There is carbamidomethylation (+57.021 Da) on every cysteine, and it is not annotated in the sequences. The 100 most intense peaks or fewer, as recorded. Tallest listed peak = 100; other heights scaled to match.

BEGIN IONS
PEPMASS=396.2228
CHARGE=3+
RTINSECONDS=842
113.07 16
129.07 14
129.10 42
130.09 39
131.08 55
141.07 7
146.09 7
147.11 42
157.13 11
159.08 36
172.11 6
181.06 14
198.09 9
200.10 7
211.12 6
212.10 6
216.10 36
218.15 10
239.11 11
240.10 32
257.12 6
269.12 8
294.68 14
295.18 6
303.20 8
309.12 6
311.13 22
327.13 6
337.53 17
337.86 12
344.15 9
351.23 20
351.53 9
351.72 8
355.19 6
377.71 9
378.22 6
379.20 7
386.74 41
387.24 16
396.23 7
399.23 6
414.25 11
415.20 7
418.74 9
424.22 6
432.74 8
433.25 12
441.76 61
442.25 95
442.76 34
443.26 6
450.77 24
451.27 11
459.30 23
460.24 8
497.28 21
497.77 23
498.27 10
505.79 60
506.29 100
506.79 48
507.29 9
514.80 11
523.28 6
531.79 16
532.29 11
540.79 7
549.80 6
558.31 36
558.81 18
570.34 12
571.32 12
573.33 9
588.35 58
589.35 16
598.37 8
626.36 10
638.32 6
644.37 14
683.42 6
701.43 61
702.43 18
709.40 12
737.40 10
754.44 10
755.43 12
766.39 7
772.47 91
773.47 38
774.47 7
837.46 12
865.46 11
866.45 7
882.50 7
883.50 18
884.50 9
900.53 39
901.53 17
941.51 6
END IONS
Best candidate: ASQQAIERGVK [99%]
Precursor mass error: -0.0 ppm; Explained intensity: 71%; Bonds covered: 9 of 10; Neutral mass: 1185.647 Da
Peak labels: 147.11: y1; 303.20: y3; 459.30: y4; 588.35: y5; 294.68: y5(2+); 701.43: y6; 772.47: y7; 386.74: y7(2+); 900.53: y8; 450.77: y8(2+); 514.80: y9(2+); 558.31: y10(2+); 159.08: b2; 415.20: b4; 129.10: y1-18; 130.09: y1-17; 570.34: y5-18; 571.32: y5-17; 683.42: y6-18; 883.50: y8-17; 441.76: y8-18(2+); 442.25: y8-17(2+); 505.79: y9-18(2+); 506.29: y9-17(2+); 549.80: y10-17(2+); 141.07: b2-18; 269.12: b3-18; 131.08: a2; 396.23: p(3+); 172.11: internal QA-28; 198.09: internal SQ-18; 200.10: internal QA; 216.10: internal SQ; 257.12: internal QQ; 344.15: internal SQQ; 295.18: y5(2+) 13C; 387.24: y7(2+) 13C; 442.76: y8-17(2+) 13C; 443.26: y8-17(2+) 13C2; 451.27: y8(2+) 13C; 506.79: y9-17(2+) 13C; 507.29: y9-17(2+) 13C2; 558.81: y10(2+) 13C; 589.35: y5 13C; 702.43: y6 13C; 773.47: y7 13C; 774.47: y7 13C2; 884.50: y8-17 13C; 901.53: y8 13C

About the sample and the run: Conditions of this sample: run type: standard. The peptide ions were fragmented by HCD. Material: synthetic peptides.